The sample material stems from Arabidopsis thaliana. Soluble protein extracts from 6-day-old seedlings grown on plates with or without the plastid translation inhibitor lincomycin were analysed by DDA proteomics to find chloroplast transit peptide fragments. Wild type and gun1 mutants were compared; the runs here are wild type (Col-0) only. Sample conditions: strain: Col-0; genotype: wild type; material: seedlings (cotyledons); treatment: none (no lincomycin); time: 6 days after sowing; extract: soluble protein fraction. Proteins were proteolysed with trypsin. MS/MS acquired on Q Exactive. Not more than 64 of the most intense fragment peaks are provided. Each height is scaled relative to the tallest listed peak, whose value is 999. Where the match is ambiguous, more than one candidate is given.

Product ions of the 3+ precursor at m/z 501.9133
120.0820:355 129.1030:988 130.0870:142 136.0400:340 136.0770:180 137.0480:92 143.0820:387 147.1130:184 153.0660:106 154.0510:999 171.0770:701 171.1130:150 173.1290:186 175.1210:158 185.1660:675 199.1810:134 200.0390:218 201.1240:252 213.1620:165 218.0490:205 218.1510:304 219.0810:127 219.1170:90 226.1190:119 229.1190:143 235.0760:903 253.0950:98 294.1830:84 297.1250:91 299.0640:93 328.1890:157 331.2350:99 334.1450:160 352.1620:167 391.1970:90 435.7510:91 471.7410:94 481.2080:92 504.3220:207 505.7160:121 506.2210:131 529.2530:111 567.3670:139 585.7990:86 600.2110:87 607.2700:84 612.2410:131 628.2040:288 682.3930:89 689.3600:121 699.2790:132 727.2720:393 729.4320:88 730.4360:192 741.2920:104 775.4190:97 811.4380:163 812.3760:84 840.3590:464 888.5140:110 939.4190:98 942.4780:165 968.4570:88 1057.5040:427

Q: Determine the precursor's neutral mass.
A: Taking the proton mass 1.00728 off the m/z and then multiplying by 3 gives 1502.718 Da.

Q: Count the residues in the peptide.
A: Residues: 13.

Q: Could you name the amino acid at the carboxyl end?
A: The residue is alanine (A).

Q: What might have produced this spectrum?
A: SM[Oxidation]VIDMEDHVLKA
Certainty: high, 99%

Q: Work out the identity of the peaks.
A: 235.0760 = b2; 171.0770 = b2-CH4SO; 1057.5040 = y9; 218.1510 = y2; 201.1240 = y2-NH3; 352.1620 = int(DHV); 942.4780 = y8; 811.4380 = y7; 334.1450 = b3; 328.1890 = int(VID); 567.3670 = y5; 529.2530 = y9^2; 331.2350 = y3; 471.7410 = y8^2; 481.2080 = int(EDHV); 682.3930 = y6; 585.7990 = y10^2

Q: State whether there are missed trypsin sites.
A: After K12; 1 in total.

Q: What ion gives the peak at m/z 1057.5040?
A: The peak at m/z 1057.5040 comes from y9, that is, the last 9 residues (DMEDHVLKA), charge 1+.